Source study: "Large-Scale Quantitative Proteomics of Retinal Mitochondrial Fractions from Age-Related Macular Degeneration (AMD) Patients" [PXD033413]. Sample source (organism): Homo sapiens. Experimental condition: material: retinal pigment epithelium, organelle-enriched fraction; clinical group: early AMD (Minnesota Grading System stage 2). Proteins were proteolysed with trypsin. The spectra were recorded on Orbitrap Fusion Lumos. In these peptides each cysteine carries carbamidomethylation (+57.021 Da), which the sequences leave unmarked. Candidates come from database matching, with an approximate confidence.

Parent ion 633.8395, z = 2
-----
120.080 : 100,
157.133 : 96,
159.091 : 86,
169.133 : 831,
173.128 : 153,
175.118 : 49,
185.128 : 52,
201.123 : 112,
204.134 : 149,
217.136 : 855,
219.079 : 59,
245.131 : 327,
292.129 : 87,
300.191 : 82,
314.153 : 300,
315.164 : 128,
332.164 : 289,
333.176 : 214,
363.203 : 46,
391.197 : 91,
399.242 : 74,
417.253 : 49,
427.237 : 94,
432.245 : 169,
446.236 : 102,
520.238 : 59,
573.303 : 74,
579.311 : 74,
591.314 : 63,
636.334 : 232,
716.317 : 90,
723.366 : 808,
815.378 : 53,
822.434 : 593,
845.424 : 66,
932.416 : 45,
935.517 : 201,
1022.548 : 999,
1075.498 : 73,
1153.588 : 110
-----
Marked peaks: 204.134 y(2); 333.176 y(3); 432.245 y(4); 579.311 y(5); 636.334 y(6); 723.366 y(7); 822.434 y(8); 935.517 y(9); 1022.548 y(10); 1153.588 y(11); 245.131 b(2); 332.164 b(3); 315.164 y(3)-H2O; 314.153 b(3)-H2O; 427.237 b(4)-H2O; 217.136 a(2); 173.128 SL-CO internal; 201.123 SL internal; 219.079 MS internal; 292.129 SGF internal; 300.191 SLV internal; 391.197 VSGF internal; 120.080 imm(F)
Likeliest peptide: LMSLVSGFVEGK [very strong, 99%]
Matched intensity: 77% | Bond coverage: 10 of 11 | Source protein: Bestrophin-1 (BEST1, O76090) | Protein positions: 106-117 | Order not shown by the fragments: G11-K12